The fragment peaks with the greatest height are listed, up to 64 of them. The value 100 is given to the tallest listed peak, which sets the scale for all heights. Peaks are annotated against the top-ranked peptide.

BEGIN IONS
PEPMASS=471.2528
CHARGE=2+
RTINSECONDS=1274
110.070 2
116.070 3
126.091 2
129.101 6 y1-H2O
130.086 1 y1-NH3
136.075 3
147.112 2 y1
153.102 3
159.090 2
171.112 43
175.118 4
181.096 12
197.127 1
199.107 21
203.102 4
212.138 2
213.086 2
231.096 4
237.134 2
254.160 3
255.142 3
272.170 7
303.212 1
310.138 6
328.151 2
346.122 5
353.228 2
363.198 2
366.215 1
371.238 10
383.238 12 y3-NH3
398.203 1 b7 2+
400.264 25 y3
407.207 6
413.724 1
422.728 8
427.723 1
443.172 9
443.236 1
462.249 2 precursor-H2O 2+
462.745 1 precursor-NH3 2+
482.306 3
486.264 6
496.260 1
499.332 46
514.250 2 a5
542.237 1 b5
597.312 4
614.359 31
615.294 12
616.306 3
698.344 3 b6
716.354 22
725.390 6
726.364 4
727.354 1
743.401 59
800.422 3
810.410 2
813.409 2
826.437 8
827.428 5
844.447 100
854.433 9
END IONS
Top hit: ESDIPRPK
Conf.: very low
Lower-ranked matches: none close

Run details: Origin (species): Homo sapiens. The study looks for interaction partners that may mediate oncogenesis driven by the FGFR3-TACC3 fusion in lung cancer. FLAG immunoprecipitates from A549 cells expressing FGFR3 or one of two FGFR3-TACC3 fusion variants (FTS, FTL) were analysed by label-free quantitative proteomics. Experimental condition: strain: A549; material: cell lysate immunoprecipitate; extract: anti-FLAG immunoprecipitation. Protease for the digest: trypsin. These are HCD spectra acquired on Orbitrap Exploris 480.